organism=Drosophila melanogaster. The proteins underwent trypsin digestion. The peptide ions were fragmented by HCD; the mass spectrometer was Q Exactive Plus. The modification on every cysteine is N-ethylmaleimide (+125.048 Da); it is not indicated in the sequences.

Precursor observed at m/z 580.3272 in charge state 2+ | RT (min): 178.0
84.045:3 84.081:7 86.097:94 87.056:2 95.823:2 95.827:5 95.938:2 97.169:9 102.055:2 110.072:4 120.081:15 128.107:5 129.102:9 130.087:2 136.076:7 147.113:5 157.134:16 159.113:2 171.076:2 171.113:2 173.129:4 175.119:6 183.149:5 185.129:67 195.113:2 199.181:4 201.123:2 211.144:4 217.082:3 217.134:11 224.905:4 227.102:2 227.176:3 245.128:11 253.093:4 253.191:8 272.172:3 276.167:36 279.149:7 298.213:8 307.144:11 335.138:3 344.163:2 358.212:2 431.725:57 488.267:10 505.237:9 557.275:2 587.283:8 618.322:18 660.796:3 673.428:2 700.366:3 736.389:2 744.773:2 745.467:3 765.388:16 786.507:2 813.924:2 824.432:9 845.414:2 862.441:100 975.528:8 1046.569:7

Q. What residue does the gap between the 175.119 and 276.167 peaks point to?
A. Gap: 101.048 | Match: threonine (T) | Residue mass: 101.048

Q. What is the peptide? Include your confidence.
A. IALPFLNDTR
Confidence in the match: secure, 99%

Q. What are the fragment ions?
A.
- 175.12: y1
- 276.17: y2
- 505.24: y4
- 618.32: y5
- 765.39: y6
- 862.44: y7
- 431.73: y7(2+)
- 975.53: y8
- 488.27: y8(2+)
- 1046.57: y9
- 185.13: b2
- 298.21: b3
- 845.41: y7-NH3
- 157.13: a2
- 183.15: internal LP-CO
- 211.14: internal LP
- 217.08: internal DT
- 217.13: internal PF-CO
- 245.13: internal PF
- 358.21: internal LPF
- 587.28: internal PFLND
- 86.10: imm. L/I
- 87.06: imm. N
- 120.08: imm. F